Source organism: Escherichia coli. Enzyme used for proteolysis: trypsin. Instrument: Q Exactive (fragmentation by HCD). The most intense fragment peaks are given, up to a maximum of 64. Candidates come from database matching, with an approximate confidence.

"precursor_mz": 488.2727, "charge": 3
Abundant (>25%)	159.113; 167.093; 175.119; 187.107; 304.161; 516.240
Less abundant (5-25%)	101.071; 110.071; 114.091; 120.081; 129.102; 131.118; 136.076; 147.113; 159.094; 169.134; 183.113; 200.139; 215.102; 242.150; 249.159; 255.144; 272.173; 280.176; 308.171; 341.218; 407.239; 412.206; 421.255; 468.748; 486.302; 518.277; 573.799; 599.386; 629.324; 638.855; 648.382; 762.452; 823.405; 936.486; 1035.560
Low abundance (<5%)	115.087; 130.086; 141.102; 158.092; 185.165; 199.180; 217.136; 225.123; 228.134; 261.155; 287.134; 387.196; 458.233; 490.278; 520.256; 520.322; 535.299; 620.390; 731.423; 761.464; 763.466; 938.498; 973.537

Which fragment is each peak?
a2 at 159.11 | y2 at 304.16 | b2 at 187.11 | y4 at 516.24 | y1 at 175.12 | internal-LQ at 242.15 | internal-LH[Carbamidomethyl] at 308.17 | y5 at 629.32 | y6 at 823.41 | internal-QV-CO at 200.14 | y7 at 936.49 | y6 2+ at 412.21 | immonium H at 110.07 | internal-LH[Carbamidomethyl]-CO at 280.18 | internal-VLQ at 341.22 | y8 2+ at 518.28 | internal-VLH[Carbamidomethyl] at 407.24 | y10 2+ at 638.86 | internal-LH[Carbamidomethyl]I at 421.26 | y9-NH3 2+ at 573.80 | y7 2+ at 468.75 | immonium Q at 101.07 | y8 at 1035.56 | internal-QV at 228.13 | y1-NH3 at 158.09 | y2-NH3 at 287.13 | internal-QVLH[Carbamidomethyl] at 535.30 | internal-VLH[Carbamidomethyl]I at 520.32

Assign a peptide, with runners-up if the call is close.
SVLQVLH[Carbamidomethyl]IPDER (very likely, 90%)

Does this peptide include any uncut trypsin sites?
No missed cleavages.

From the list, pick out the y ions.
y1, y2, y4, y5, y6, y7, y8 and y10.

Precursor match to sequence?
By calculation the m/z is 488.2719, which means an error of +1.6 ppm.

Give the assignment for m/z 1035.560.
m/z 1035.560 is labelled y8, which refers to the last 8 residues (VLHIPDER), charge 1+.